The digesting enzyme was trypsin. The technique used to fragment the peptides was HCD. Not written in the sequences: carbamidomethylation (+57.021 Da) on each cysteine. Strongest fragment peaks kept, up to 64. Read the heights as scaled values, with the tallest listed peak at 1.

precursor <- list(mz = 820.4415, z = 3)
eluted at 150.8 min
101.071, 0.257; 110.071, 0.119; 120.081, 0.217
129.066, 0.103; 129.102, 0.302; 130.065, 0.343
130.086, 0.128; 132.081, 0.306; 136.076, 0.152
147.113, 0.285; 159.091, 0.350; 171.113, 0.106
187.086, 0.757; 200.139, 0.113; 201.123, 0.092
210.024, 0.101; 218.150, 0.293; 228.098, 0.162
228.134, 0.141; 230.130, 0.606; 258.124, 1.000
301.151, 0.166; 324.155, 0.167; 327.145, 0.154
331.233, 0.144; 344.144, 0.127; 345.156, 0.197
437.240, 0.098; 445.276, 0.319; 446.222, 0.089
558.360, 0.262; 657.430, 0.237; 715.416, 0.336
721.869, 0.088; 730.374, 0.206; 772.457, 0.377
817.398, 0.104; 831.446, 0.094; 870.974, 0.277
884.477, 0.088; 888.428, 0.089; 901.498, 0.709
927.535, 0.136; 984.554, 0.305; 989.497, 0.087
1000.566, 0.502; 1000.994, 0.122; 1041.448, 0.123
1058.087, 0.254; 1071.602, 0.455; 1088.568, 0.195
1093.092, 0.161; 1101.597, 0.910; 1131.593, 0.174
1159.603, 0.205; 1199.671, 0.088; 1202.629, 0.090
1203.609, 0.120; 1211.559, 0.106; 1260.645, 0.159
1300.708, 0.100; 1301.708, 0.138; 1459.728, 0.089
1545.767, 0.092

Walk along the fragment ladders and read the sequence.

Precursor: m/z 820.4415; charge: 3+; neutral mass: 2458.303 Da.

Take water plus a proton (19.018) as the start and read the y series from the C-terminus:
y1 147.113: +128.095 = K
y2 218.150: +71.037 = A
y3 331.233: +113.083 = L/I
y4 445.276: +114.043 = N
y5 558.360: +113.084 = L/I
y6 657.430: +99.070 = V
y7 772.457: +115.027 = D
y8 901.498: +129.041 = E
y9 1000.566: +99.068 = V
y10 1071.602: +71.036 = A
y11 1199.671: +128.069 = Q
y12 1300.708: +101.037 = T
What is left from the last y ion to MH+: 1158.60 = a gap that this step does not resolve

Reading the b ions from the N-terminus, with a proton (1.007) as the start:
b2 258.124: +257.117 = a gap consistent with A + W, or E + Q
b3 345.156: +87.032 = S
b(n) 989.497: +644.341 = a gap that this step does not resolve
b(n) 1088.568: +99.071 = V
b(n) 1159.603: +71.035 = A
b(n) 1260.645: +101.042 = T
b(n) 1459.728: +199.083 = a gap consistent with A + Q

From these steps alone: [257.117]S[644.341]VATQAVEDVLNLAK. L stands for leucine or isoleucine, which have the same mass.

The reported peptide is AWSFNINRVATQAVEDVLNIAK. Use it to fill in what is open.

The gap of 257.117 is AW, calculated 257.116.
The gap of 644.341 is FNINR, calculated 644.339.
Whole peptide: calculated 2458.297 Da, measured 2458.303.

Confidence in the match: confident, 99%
Annotation: 101.07 imm(Q) | 120.08 imm(F) | 129.10 y1-H2O | 130.09 y1-NH3 | 147.11 y1 | 159.09 imm(W) | 171.11 internal VA | 200.14 y2-H2O | 201.12 y2-NH3 | 218.15 y2 | 228.13 internal NI | 230.13 a2 | 258.12 b2 | 301.15 internal ATQ | 327.15 b3-H2O | 331.23 y3 | 344.14 internal VED | 345.16 b3 | 445.28 y4 | 558.36 y5 | 657.43 y6 | 721.87 b13-NH3 2+ | 730.37 b13 2+ | 772.46 y7 | 870.97 y16 2+ | 884.48 y8-NH3 | 901.50 y8 | 927.54 y17 2+ | 984.55 y18 2+ | 989.50 b8 | 1000.57 y9 | 1058.09 y19 2+ | 1071.60 y10 | 1088.57 b9 | 1093.09 y20-NH3 2+ | 1101.60 y20 2+ | 1159.60 b10 | 1199.67 y11 | 1260.65 b11 | 1300.71 y12 | 1301.71 y12 iso1 | 1459.73 b13